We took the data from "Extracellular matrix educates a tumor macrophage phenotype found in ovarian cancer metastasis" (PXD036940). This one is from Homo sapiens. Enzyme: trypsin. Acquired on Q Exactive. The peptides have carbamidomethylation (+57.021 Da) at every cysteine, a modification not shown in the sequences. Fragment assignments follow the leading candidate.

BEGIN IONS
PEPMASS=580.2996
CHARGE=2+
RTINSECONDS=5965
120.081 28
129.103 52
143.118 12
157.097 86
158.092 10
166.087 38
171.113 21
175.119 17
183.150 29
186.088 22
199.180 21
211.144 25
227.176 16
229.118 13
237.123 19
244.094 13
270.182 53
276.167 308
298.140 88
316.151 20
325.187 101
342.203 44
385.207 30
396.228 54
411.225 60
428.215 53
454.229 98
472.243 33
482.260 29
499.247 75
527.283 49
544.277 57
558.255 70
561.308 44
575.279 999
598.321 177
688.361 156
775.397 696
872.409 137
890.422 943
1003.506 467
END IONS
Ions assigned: 129.103 (a1) | 157.097 (b1) | 158.092 (y1-NH3) | 175.119 (y1) | 183.150 (internal-LP-CO) | 211.144 (internal-LP) | 229.118 (internal-LD) | 270.182 (b2) | 276.167 (y2) | 298.140 (internal-LDS-H2O) | 316.151 (internal-LDS) | 385.207 (b3) | 454.229 (b4-H2O) | 472.243 (b4) | 558.255 (y5-NH3) | 575.279 (y5) | 688.361 (y6) | 775.397 (y7) | 872.409 (y8-H2O) | 890.422 (y8) | 1003.506 (y9)
Hits:
* (carb)-LLDSLPSDTR	probable
Modified residues: carbamylation on the N-terminus
Theoretical neutral mass: 1158.5881 Da
Error: -2.9 ppm
Matched intensity: 82%
Cleavages seen: 7 of 9
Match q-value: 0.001
Species: Homo sapiens